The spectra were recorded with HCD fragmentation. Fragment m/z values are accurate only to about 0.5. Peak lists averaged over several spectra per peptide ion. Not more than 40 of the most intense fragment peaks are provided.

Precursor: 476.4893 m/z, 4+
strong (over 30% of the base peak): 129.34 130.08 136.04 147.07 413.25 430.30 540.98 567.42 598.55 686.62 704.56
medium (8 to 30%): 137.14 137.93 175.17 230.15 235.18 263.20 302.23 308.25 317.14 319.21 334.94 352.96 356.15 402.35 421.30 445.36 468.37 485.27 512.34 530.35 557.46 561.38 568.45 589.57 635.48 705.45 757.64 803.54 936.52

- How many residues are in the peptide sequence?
  17 residues.

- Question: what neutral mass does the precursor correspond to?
  1901.928 Da; that is (m/z − 1.00728) times 4.

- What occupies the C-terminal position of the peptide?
  Lysine (K)

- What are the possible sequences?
  LGMQMFDGGYVHHGLLK 0.99

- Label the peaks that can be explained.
  136.04 [imm. Y]; 147.07 [y1]; 302.23 [b3]; 352.96 [y6^2]; 402.35 [y7^2 or a4]; 430.30 [b4 or y4]; 512.34 [y9^2]; 540.98 [y10^2]; 561.38 [b5]; 567.42 [y5]; 568.45 [y5 isotope]; 589.57 [y11-H2O^2]; 598.55 [y11^2]; 704.56 [y6]; 705.45 [y6 isotope]; 803.54 [y7]

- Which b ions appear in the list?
  b3 and b5.